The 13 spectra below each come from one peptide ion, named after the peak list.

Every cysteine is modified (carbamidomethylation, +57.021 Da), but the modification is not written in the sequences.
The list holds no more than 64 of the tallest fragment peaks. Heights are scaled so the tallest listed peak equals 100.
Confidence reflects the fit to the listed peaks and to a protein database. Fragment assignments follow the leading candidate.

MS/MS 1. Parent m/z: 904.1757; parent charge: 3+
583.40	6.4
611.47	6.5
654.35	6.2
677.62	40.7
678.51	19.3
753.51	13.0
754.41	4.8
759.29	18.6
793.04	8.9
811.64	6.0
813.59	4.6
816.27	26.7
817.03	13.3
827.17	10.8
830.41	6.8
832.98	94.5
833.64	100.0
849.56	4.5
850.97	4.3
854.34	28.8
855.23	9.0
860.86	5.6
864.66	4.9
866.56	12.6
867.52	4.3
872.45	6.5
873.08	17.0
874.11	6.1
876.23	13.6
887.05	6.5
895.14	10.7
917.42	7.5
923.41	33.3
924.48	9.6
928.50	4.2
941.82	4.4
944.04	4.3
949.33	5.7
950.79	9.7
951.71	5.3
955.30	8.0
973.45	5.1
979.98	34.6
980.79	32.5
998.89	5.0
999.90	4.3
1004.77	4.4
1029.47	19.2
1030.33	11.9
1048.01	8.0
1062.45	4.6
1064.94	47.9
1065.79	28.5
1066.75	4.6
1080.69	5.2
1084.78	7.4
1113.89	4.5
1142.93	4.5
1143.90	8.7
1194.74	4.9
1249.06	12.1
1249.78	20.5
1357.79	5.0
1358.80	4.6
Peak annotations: 832.98 b16++ or y23+++; 1064.94 y19++; 677.62 y12++; 979.98 y17++; 923.41 y16++; 816.27 y14++; 1029.47 y18++ or y9-NH3; 759.29 y13++; 753.51 b8; 866.56 b9; 1249.06 y23++; 872.45 y15++; 611.47 y5; 583.40 b6; 654.35 b7; 1080.69 b11; 1357.79 b13; 1194.74 b12; 754.41 b8 13C; 1358.80 b13 13C; 867.52 b9 13C
Best match: VDPDGVAVITLNYPPLNALHPLLLR
Chance of being right: 99%
Molecular formula: C126H204N32O34 | Matched intensity: 45% | Cleavages seen: 10 of 24

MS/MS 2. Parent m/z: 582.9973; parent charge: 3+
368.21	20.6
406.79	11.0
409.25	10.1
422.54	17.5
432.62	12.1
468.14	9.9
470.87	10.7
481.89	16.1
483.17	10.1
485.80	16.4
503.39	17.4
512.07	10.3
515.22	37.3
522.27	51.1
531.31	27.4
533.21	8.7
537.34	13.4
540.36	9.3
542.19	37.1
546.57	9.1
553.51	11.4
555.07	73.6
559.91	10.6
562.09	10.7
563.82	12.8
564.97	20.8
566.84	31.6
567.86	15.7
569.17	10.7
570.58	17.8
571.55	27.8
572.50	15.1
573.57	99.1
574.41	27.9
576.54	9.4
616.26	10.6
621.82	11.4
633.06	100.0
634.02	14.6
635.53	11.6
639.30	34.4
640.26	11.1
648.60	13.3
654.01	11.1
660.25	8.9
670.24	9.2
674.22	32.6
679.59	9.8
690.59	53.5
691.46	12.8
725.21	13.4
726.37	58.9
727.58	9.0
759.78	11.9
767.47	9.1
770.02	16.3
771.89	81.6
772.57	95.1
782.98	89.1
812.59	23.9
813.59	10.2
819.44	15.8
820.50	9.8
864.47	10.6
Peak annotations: 633.06 y11++; 573.57 b10++; 771.89 y13++; 690.59 y12++; 515.22 y13+++; 812.59 y7; 368.21 b3; 503.39 y4; 406.79 y7++; 470.87 y8++; 813.59 y7 13C; 483.17 b4; 679.59 b12++
Best match: GFYDPQVKPIVLSKR
Chance of being right: 99%
Molecular formula: C82H131N21O21 | Matched intensity: 31% | Cleavages seen: 8 of 14

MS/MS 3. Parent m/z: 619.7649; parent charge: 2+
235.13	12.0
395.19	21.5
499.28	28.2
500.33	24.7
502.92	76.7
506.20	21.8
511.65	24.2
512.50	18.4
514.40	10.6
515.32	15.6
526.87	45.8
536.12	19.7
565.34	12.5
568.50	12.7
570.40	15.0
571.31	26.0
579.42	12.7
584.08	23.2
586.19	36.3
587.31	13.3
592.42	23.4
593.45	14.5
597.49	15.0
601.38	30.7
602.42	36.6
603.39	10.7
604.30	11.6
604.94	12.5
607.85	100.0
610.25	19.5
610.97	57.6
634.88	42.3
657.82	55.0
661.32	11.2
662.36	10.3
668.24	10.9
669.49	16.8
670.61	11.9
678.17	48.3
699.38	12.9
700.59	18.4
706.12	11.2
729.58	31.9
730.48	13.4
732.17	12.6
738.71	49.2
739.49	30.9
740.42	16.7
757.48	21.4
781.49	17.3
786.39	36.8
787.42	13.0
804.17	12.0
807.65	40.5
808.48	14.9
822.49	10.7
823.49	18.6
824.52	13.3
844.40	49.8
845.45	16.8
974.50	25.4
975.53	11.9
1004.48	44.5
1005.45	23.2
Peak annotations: 502.92 y7++; 610.97 precursor-H2O++; 844.40 y6; 1004.48 y7; 571.31 y4; 1005.45 y7 13C; 395.19 b3; 757.48 y5; 845.45 y6 13C; 235.13 b2; 668.24 b5
Best match: AYCSWYNFK
Chance of being right: 99%
Molecular formula: C59H75N13O15S | Matched intensity: 23% | Cleavages seen: 4 of 8

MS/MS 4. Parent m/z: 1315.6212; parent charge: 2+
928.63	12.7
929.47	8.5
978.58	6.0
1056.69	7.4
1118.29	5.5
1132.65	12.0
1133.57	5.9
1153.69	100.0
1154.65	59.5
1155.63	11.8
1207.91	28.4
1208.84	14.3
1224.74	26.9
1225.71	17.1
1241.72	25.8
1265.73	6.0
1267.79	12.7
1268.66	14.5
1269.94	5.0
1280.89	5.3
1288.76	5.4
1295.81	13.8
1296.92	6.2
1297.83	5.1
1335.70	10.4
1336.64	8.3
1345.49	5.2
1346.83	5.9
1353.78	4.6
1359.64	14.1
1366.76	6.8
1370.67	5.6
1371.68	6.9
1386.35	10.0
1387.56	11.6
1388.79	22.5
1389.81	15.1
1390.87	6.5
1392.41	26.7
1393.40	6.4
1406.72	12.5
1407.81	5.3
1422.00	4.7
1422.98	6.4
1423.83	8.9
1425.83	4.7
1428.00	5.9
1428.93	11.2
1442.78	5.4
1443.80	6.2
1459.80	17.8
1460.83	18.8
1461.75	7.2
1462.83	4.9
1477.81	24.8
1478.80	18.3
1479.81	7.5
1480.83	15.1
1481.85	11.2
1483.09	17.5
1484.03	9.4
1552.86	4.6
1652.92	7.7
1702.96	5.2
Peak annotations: 1153.69 y13; 1154.65 y13 13C; 1224.74 y14; 1477.81 b15; 1388.79 b14-H2O; 1460.83 b15-NH3; 1478.80 b15 13C; 1459.80 b15-H2O; 1225.71 y14 13C; 1389.81 b14-H2O 13C; 1480.83 y17; 1295.81 y15; 928.63 y10; 1406.72 b14; 1132.65 b11-H2O; 1481.85 y17 13C; 1335.70 b13; 929.47 y10 13C; 1336.64 b13 13C; 1652.92 y19; 1056.69 y12; 1461.75 b15-NH3 13C; 1366.76 y16; 1296.92 y15 13C; 978.58 b9; 1133.57 b11-H2O 13C; 1407.81 b14 13C; 1702.96 b18
Best match: DGTMLLEFATANAAAPGAGSGPAGNVNR
Chance of being right: 90%
Molecular formula: C110H176N34O39S | Matched intensity: 59% | Cleavages seen: 8 of 27

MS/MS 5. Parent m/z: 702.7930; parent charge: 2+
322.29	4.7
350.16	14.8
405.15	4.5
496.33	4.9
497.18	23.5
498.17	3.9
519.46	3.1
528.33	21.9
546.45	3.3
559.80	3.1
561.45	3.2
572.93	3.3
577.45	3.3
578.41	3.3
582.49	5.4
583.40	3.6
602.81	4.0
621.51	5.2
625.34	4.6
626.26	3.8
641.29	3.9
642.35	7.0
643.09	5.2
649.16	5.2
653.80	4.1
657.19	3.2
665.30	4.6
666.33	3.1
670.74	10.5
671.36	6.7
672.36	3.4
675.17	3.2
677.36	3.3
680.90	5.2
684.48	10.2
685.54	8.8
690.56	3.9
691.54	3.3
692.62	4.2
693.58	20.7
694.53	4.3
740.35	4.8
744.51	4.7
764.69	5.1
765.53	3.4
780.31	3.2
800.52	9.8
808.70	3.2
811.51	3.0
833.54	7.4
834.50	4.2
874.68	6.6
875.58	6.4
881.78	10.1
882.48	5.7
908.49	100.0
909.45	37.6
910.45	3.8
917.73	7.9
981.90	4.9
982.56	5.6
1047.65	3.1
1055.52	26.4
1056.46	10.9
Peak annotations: 908.49 y8; 1055.52 y9; 497.18 b3; 528.33 y9++; 693.58 precursor-H2O++; 350.16 b2; 1056.46 y9 13C; 496.33 y4; 740.35 y6; 322.29 a2; 625.34 y5; 665.30 b5; 498.17 b3 13C; 780.31 b6; 811.51 y7
Best match: YWM[Oxidation]PADEAYSR
Chance of being right: 99%
Molecular formula: C63H85N15O20S | Matched intensity: 48% | Cleavages seen: 6 of 10

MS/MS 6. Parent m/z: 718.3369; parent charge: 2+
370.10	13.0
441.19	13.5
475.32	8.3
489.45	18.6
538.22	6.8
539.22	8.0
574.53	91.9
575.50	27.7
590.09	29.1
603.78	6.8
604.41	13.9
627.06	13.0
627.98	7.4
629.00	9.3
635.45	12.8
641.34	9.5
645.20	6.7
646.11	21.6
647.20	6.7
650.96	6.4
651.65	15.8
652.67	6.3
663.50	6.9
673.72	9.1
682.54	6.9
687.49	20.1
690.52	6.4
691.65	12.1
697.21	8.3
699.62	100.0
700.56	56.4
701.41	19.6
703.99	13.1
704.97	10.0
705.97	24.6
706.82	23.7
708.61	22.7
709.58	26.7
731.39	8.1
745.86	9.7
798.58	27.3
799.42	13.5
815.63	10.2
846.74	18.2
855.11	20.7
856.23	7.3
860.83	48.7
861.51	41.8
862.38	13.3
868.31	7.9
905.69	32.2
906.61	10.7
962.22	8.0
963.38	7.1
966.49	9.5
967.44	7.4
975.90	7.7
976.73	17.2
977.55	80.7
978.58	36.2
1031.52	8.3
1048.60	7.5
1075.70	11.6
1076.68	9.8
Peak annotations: 977.55 y8; 978.58 y8 13C; 709.58 precursor-H2O++; 489.45 y8++; 604.41 y5; 441.19 b4-H2O; 370.10 b3-H2O; 475.32 y4; 1031.52 y9-NH3; 1048.60 y9; 538.22 b5-H2O
Best match: EEEAPYLEAAWK
Chance of being right: 90%
Molecular formula: C66H94N14O22 | Matched intensity: 19% | Cleavages seen: 4 of 11

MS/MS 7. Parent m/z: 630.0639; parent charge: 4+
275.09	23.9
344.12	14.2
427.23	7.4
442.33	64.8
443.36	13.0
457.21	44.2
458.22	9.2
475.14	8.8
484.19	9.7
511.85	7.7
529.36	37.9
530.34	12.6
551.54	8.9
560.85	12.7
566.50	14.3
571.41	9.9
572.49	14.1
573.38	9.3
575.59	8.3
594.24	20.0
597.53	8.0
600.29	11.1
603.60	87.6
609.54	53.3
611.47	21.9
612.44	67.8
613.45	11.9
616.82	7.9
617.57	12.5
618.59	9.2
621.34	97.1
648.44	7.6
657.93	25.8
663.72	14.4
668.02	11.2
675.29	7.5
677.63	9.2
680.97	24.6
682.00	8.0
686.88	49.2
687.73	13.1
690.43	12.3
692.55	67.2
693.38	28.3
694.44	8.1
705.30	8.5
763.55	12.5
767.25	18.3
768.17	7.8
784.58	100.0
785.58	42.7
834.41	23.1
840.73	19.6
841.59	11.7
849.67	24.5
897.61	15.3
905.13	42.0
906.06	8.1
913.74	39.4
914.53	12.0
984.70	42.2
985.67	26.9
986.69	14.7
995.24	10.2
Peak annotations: 692.55 y6; 442.33 y4; 609.54 b16+++; 913.74 b16++; 529.36 y5; 693.38 y6 13C; 849.67 b15++; 443.36 y4 13C; 530.34 y5 13C; 995.24 b17++; 675.29 y6-NH3
Best match: QTSELVFDHLHATAFQYSPLGR
Chance of being right: 90%
Molecular formula: C114H169N31O34 | Matched intensity: 24% | Cleavages seen: 4 of 21

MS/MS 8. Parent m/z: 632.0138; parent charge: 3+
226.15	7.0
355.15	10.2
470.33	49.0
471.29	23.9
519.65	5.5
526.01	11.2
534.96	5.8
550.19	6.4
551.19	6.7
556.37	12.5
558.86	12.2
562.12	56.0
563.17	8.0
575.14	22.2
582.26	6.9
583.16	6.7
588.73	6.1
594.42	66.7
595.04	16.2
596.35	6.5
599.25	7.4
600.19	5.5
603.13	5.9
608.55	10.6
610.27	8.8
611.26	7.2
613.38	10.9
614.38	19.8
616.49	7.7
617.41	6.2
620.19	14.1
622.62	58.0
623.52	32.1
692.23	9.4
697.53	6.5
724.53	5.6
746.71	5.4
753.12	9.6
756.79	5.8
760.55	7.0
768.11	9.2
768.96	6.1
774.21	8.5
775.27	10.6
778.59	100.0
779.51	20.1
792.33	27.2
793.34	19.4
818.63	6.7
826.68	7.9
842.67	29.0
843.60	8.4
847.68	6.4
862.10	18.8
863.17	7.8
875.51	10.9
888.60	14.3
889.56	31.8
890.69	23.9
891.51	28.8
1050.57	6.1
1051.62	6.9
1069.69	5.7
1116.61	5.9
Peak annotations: 778.59 y13++ or b7; 594.42 y15+++; 562.12 y14+++; 842.67 y14++; 875.51 y7; 760.55 b7-H2O; 1116.61 y9
Best match: IPKPVQDQINDELTKR
Chance of being right: 90%
Molecular formula: C82H140N24O27 | Matched intensity: 27% | Cleavages seen: 4 of 15

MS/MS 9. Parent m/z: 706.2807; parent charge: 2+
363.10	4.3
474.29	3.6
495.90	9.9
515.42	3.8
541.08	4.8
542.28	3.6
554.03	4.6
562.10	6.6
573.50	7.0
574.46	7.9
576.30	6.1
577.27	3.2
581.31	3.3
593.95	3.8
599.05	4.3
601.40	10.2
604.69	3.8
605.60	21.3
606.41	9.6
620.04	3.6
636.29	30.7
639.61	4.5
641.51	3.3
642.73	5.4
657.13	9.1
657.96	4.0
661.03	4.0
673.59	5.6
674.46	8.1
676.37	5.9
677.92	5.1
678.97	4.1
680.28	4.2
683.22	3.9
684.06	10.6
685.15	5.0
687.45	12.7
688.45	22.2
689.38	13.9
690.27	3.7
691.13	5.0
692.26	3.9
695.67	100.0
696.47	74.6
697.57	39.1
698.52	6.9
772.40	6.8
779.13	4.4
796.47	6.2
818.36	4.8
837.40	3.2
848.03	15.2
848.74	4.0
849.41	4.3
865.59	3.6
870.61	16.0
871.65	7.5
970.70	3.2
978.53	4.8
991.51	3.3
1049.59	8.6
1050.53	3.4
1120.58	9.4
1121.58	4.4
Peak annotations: 1120.58 y11; 1049.59 y10; 978.53 y9; 1121.58 y11 13C; 363.10 b3; 1050.53 y10 13C
Best match: CMAACELGEGEGK
Chance of being right: 90%
Molecular formula: C54H90N16O22S3 | Matched intensity: 6% | Cleavages seen: 3 of 12

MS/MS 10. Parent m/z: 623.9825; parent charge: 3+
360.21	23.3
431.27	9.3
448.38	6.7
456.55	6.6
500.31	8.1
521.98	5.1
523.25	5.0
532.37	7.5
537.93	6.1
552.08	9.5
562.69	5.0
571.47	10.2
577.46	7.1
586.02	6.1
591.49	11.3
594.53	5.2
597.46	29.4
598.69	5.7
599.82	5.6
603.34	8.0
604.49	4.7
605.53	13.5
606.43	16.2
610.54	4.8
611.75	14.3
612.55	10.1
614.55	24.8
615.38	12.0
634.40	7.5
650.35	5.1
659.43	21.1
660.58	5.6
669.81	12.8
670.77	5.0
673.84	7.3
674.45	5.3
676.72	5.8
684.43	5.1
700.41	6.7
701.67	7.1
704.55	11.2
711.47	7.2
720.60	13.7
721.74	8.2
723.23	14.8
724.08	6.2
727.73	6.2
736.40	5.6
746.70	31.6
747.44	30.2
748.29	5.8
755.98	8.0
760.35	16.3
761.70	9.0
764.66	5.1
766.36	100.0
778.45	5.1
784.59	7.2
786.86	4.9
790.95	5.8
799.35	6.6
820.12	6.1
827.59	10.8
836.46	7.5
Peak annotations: 360.21 y4; 720.60 b15++; 669.81 b14++; 571.47 b6; 431.27 y5; 500.31 b5; 755.98 b16++; 603.34 y7; 532.37 y6; 700.41 b7; 674.45 y8
Best match: VVVMAAEPQAAEAATAGAGR
Chance of being right: 90%
Molecular formula: C78H132N24O27S | Matched intensity: 16% | Cleavages seen: 8 of 19

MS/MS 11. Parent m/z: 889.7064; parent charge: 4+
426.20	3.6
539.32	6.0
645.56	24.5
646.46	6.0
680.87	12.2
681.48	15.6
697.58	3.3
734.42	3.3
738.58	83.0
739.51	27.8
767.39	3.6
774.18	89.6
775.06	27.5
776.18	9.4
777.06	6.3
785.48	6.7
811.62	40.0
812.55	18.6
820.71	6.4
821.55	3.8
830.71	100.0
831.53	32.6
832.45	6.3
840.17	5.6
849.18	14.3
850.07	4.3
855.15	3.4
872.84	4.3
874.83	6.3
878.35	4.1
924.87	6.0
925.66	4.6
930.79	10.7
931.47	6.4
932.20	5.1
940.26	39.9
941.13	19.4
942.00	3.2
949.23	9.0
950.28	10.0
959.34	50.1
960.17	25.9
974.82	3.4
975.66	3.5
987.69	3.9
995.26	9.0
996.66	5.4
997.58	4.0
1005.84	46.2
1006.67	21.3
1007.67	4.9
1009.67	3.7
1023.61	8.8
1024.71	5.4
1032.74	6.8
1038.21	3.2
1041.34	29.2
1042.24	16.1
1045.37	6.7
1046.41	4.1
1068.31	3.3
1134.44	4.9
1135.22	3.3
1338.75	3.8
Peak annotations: 830.71 y18++; 774.18 y17++; 738.58 y16++; 959.34 y21++; 1005.84 b21++; 811.62 b9; 940.26 b20-H2O++; 1041.34 b22++; 645.56 y14++; 812.55 b9 13C; 849.18 b18++; 680.87 y15++; 930.79 y20++; 950.28 y21-H2O++; 949.23 b20++; 1023.61 b11; 539.32 b6; 1024.71 b11 13C; 1338.75 b14; 767.39 y9; 426.20 b5; 697.58 b8
Best match: GPTGIIGTNLVDAEETAGSLLADAPALLQAHGAAAGGR
Chance of being right: 90%
Molecular formula: C152H251N45O53 | Matched intensity: 63% | Cleavages seen: 14 of 37

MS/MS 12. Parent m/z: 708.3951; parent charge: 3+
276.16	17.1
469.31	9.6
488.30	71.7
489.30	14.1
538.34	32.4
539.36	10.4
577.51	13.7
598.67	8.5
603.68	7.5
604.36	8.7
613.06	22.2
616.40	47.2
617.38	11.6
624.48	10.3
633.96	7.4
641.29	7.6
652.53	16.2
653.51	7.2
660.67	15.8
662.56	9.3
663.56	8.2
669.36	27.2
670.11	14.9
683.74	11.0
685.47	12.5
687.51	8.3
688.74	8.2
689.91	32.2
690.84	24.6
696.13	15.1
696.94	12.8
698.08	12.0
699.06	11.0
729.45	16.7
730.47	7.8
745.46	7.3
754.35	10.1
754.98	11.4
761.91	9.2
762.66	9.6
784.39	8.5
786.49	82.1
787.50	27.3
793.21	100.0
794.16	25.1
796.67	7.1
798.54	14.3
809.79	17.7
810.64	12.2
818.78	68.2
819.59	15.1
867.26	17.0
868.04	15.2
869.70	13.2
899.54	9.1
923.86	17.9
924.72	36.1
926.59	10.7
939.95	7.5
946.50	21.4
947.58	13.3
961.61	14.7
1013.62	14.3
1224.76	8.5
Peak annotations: 786.49 y7; 488.30 y4; 818.78 b17++; 616.40 y5; 924.72 b19++; 787.50 y7 13C; 669.36 b14++; 613.06 b13++; 276.16 y2; 867.26 b18++; 729.45 y6; 660.67 b14-H2O++; 1013.62 y9; 798.54 b8; 489.30 y4 13C; 869.70 b9; 685.47 b7; 617.38 y5 13C; 926.59 b10; 754.35 b16++; 899.54 y8; 1224.76 b13; 730.47 y6 13C; 745.46 b16-H2O++
Best match: VKDAISALAGLANLGIQPDTR
Chance of being right: 99%
Molecular formula: C92H159N27O30 | Matched intensity: 49% | Cleavages seen: 12 of 20

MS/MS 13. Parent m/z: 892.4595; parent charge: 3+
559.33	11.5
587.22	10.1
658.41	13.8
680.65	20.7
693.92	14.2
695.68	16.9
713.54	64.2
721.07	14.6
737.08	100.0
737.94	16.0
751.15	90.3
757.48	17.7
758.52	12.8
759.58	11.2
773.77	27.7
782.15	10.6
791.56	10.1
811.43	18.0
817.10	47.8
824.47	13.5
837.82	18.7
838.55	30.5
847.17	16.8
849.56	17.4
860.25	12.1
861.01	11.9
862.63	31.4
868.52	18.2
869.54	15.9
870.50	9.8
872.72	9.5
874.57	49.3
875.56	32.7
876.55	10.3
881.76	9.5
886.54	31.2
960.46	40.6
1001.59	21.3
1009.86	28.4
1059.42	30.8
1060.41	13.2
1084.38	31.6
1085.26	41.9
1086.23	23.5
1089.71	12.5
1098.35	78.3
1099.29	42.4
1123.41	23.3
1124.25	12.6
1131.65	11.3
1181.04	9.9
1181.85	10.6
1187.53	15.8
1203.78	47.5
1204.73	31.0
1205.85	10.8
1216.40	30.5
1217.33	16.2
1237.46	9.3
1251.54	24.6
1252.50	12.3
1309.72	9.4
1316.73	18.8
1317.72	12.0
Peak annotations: 737.08 y12++; 1098.35 y19++; 817.10 y21+++; 1203.78 b11; 960.46 b17++; 886.54 y7; 1204.73 b11 13C; 1059.42 b19++; 1009.86 b18++; 773.77 b14++; 1251.54 b22++; 1123.41 b20++; 1001.59 y8; 680.65 b12++; 1316.73 y11; 868.52 y7-H2O; 757.48 y6; 1187.53 b21++; 658.41 y5; 1317.72 y11 13C; 559.33 y4; 791.56 b7
Best match: INPRPNVVVVDRGEEDEVVQQQR
Chance of being right: 99%
Molecular formula: C112H187N37O39 | Matched intensity: 44% | Cleavages seen: 14 of 22

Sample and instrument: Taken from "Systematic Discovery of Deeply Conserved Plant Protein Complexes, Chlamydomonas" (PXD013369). Origin (species): Chlamydomonas reinhardtii. Co-fractionation mass spectrometry (CF-MS) of Chlamydomonas reinhardtii native protein extracts, used to find conserved plant protein complexes. Whole-organism extract of strain UTEX 90 was separated by size exclusion and by ion exchange chromatography. An attempted nuclear extract of the cell-wall-less strain UTEX 2337 was separated by size exclusion. Each fraction was analysed by LC-MS/MS. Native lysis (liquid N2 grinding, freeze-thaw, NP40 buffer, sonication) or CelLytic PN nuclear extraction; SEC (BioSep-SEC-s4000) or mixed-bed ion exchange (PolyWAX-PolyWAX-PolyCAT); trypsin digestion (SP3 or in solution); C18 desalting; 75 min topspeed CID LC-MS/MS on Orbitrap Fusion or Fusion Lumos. Sample conditions: run type: fraction series; strain: UTEX 2337 (cell wall-less); material: whole cells; extract: nuclear extract (CelLytic PN kit); method: size exclusion fractionation (BioSep-SEC-s4000), Orbitrap Fusion; fraction: 34. Enzyme: trypsin. Fragments were measured at unit resolution, so match them within 0.5 m/z.